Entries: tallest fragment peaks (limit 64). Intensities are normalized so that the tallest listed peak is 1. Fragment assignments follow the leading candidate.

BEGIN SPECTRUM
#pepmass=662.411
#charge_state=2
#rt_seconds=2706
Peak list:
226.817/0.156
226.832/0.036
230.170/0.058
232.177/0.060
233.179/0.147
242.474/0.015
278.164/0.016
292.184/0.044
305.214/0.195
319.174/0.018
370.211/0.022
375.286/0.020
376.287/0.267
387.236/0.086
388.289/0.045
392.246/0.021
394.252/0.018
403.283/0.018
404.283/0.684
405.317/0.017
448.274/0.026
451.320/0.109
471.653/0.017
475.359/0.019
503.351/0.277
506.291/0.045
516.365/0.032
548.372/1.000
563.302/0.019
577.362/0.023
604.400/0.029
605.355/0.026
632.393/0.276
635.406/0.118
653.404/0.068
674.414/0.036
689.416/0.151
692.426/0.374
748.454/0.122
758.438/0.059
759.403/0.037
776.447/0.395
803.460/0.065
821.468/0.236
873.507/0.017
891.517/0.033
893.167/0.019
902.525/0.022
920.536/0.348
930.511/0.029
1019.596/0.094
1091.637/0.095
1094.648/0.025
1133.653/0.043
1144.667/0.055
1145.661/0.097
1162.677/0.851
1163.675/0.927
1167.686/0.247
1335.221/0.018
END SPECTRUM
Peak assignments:
451.320  y1
548.372  y2
635.406  y3
692.426  y4
821.468  y5
920.536  y6
404.283  b1
503.351  b2
632.393  b3
689.416  b4
776.447  b5
873.507  b6
674.414  y4-H2O
803.460  y5-H2O
902.525  y6-H2O
758.438  b5-H2O
376.287  a1
475.359  a2
604.400  a3
748.454  a5
653.404  p-H2O++
305.214  cleaved tag
Peptide: (+304.21)-VVEGSPK(+304.21) 99%
Calculated monoisotopic mass: 1322.8055 Da
Matched intensity: 58%
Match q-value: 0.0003
Residues the ladder does not order: none

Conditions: Enzymatic digestion was performed using trypsin. Data were collected on Orbitrap Fusion Lumos.